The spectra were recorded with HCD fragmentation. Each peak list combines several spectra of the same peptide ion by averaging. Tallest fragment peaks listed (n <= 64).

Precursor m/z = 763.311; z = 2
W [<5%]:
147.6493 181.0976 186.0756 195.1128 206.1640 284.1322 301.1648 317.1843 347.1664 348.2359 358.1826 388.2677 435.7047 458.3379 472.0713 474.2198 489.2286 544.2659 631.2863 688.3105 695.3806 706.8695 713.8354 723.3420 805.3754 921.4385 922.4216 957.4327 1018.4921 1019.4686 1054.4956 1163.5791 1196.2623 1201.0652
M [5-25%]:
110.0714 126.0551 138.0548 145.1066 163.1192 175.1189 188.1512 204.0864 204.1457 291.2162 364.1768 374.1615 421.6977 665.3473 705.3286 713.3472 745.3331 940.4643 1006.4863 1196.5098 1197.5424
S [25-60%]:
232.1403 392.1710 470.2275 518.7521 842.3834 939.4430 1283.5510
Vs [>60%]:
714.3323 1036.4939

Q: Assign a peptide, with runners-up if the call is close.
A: [iTRAQ4plex]-SC[Carbamidomethyl]PPT[Phospho]NRS[Phospho]FR (prob. 99%)

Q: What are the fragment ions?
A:
parent-H3PO4++	714.3323
y8-H3PO4	1036.4939
b7-H3PO4	939.4430
b2	392.1710
b1	232.1403
b7-H3PO4++	470.2275
y6-H3PO4	842.3834
y8-H3PO4++	518.7521
a2	364.1768
y9-H3PO4	1196.5098
y1	175.1189
b2-H2O	374.1615
cleaved tag	145.1066
y6-H3PO4++	421.6977
a1	204.1457
internal PP	195.1128
b3	489.2286

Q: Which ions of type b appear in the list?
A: b1, b2 and b3.

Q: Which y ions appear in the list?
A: y1.